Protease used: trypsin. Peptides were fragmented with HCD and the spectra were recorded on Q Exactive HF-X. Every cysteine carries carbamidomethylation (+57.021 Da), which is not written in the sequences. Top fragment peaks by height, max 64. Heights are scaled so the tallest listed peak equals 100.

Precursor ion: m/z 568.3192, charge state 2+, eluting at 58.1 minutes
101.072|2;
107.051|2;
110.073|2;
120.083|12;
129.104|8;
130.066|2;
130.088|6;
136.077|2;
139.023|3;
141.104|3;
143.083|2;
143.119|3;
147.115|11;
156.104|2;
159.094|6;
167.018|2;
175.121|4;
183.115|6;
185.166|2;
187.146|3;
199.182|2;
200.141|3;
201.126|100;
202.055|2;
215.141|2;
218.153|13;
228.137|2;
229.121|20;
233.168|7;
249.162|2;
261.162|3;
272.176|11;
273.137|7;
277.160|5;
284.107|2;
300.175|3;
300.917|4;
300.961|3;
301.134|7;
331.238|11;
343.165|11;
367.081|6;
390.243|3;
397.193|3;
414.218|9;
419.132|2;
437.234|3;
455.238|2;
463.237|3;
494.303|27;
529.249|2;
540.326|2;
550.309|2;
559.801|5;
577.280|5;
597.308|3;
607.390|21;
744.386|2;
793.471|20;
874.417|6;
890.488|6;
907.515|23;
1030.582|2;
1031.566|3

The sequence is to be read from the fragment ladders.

Precursor m/z = 568.3192, charge = 2+, neutral mass = 1134.624 Da.

Series: y; read from: C-terminus; start: water plus a proton (19.018):
y1 147.115: +128.097 = K
y2 218.153: +71.038 = A
y3 331.238: +113.085 = L/I
y4 494.303: +163.065 = Y
y5 607.390: +113.087 = L/I
y6 793.471: +186.081 = W
y7 907.515: +114.044 = N
Delta (MH+ - last y): 228.12 = a gap (could be D + L/I, or E + V, in either order)

b series (read from the N-terminus; start 1.007, a proton):
b2 229.121: +228.114 = a gap (could be D + L/I, or E + V, in either order)
b3 343.165: +114.044 = N
b4 529.249: +186.084 = W

Partial sequence: {228.114}NWLYLAK. L stands for leucine or isoleucine, which have the same mass.

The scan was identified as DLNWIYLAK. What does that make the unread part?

Gap 228.114 -> DL (228.111)
Peptide mass: 1134.607 Da (calculated).

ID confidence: very high
Interpreted peaks:
- 129.104: y_1-H2O
- 130.088: y_1-NH3
- 136.077: Y immonium
- 147.115: y_1
- 159.094: W immonium
- 200.141: y_2-H2O
- 201.126: a_2
- 218.153: y_2
- 228.137: int LN
- 229.121: b_2
- 249.162: int IY-CO
- 273.137: int NW-CO
- 277.160: int IY
- 300.175: int WI
- 301.134: int NW
- 331.238: y_3
- 343.165: b_3
- 390.243: int IYL
- 414.218: int LNW
- 463.237: int WIY
- 494.303: y_4
- 529.249: b_4
- 559.801: precursor-NH3²⁺
- 577.280: int NWIY
- 607.390: y_5
- 793.471: y_6
- 890.488: y_7-NH3
- 907.515: y_7